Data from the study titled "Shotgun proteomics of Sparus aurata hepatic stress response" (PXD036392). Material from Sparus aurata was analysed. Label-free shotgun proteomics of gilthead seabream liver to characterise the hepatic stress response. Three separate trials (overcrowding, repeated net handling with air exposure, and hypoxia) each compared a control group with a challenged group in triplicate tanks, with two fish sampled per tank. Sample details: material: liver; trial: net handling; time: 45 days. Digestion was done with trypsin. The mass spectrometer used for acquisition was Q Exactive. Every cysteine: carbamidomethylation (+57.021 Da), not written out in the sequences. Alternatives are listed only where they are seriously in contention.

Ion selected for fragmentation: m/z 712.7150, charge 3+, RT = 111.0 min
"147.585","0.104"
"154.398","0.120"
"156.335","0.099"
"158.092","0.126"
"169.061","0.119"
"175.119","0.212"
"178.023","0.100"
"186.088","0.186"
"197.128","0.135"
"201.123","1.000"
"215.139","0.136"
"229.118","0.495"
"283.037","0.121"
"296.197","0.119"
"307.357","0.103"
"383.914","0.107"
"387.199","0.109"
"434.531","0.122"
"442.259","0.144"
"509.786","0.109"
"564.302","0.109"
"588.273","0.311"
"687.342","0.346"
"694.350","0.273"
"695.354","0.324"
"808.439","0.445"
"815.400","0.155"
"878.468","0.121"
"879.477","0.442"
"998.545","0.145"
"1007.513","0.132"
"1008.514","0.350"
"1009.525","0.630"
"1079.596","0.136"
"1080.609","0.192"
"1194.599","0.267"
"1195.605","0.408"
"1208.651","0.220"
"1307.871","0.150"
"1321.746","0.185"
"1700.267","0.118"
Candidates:
- DILLRPELEEIQVSNPDR	90%
Molecular formula: C92H154N26O32; Matched intensity: 34%; Cleavages seen: 7 of 17; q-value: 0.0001; Protein match: NADH-cytochrome b5 reductase (CYB5R3, A0A671XFI9); Location: 236-253; Protein's organism: Sparus aurata
Ion assignments:
  175.119 y1
  387.199 y3
  588.273 y5
  687.342 y6
  815.400 y7
  229.118 b2
  1208.651 b10
  1321.746 b11
  158.092 y1-NH3
  201.123 a2